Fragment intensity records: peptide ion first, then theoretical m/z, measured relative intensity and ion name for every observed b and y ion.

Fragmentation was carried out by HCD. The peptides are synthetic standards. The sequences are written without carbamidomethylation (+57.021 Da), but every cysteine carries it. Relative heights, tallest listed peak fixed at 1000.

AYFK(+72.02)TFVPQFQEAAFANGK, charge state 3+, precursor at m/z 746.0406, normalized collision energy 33
1. 147.113 <875> = y(1)
2. 204.134 <637> = y(2)
3. 235.108 <876> = b(2)
4. 318.177 <475> = y(3)
5. 389.214 <803> = y(4)
6. 536.283 <567> = y(5)
7. 582.292 <296> = b(4)
8. 607.320 <723> = y(6)
9. 654.323 <951> = y(12)²⁺
10. 678.357 <1000> = y(7)
11. 807.400 <787> = y(8)
12. 929.477 <362> = b(7)
13. 935.458 <382> = y(9)
14. 1082.526 <643> = y(10)

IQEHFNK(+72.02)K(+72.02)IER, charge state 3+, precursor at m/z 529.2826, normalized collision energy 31
1. 175.119 <1000> = y(1)
2. 209.126 <24> = y(3)²⁺
3. 242.150 <97> = b(2)
4. 304.162 <225> = y(2)
5. 328.164 <9> = b(5)²⁺
6. 371.193 <8> = b(3)
7. 409.243 <125> = y(5)²⁺
8. 417.246 <486> = y(3)
9. 466.264 <4> = y(6)²⁺
10. 485.243 <24> = b(7)²⁺
11. 508.251 <99> = b(4)
12. 539.798 <11> = y(7)²⁺
13. 608.328 <352> = y(8)²⁺
14. 617.362 <335> = y(4)
15. 655.320 <79> = b(5)
16. 672.849 <296> = y(9)²⁺
17. 736.878 <180> = y(10)²⁺
18. 769.363 <42> = b(6)
19. 817.478 <137> = y(5)
20. 931.521 <387> = y(6)
21. 969.479 <62> = b(7)
22. 1078.589 <245> = y(7)
23. 1169.595 <10> = b(8)
24. 1215.648 <4> = y(8)

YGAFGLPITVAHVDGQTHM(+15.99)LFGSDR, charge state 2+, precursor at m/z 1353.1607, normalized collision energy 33
1. 175.119 <1000> = y(1)
2. 221.092 <295> = b(2)
3. 292.129 <459> = b(3)
4. 434.199 <512> = y(4)
5. 496.219 <287> = b(5)
6. 581.268 <448> = y(5)
7. 609.303 <468> = b(6)
8. 694.352 <498> = y(6)
9. 841.387 <295> = y(7)
10. 1049.013 <520> = y(19)²⁺
11. 1227.652 <236> = b(12)
12. 1264.574 <542> = y(11)
13. 1379.601 <278> = y(12)
14. 1441.747 <275> = b(14)
15. 1478.669 <244> = y(13)
16. 1615.728 <323> = y(14)
17. 1686.765 <293> = y(15)